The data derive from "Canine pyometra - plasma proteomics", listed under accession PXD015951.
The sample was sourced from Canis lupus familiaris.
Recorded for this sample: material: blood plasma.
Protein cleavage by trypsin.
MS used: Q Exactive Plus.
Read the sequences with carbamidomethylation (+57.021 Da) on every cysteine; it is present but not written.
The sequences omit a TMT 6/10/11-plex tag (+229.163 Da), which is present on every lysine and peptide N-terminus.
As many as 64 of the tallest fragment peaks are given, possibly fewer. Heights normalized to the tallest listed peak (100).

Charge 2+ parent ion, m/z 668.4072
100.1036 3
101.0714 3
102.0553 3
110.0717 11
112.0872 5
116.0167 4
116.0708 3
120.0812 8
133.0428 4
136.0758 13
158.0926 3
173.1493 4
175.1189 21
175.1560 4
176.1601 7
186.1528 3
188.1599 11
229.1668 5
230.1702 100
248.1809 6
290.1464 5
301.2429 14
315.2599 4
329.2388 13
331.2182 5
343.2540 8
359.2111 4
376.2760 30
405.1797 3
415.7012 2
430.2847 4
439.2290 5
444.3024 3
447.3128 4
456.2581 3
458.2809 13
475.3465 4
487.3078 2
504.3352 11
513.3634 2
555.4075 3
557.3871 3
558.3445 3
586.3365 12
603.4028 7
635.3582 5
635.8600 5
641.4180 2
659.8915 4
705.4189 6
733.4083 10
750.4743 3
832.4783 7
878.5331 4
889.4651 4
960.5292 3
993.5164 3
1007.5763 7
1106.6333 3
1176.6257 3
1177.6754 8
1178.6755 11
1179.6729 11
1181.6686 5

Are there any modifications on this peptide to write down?
Nope.

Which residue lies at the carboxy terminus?
Residue: lysine (K).

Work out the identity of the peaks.
intact tag 230.1702
y_1 376.2760
a_1 301.2429
b_2 458.2809
b_1 329.2388
b_3 586.3365
y_2 504.3352
b_4 733.4083
F immonium 120.0812
b_5 832.4783
y_3 603.4028
y_6 1007.5763
a_4 705.4189
y_5 878.5331
a_2 430.2847
prec-NH3++ 659.8915
b_6 960.5292
y_4 750.4743
E immonium 102.0553
Q immonium 101.0714
internal EQF 405.1797
a_3 558.3445
y_2-NH3 487.3078

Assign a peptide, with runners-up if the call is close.
VEQFVQK - secure, 99%

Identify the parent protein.
Apolipoprotein B (APOB, A0A8I3S4D1), residues 4321 to 4327.

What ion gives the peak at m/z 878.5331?
The ion observed at m/z 878.5331 is y_5. It represents the last 5 residues (QFVQK), charge 1+.

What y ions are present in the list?
y1, y2, y3, y4, y5 and y6.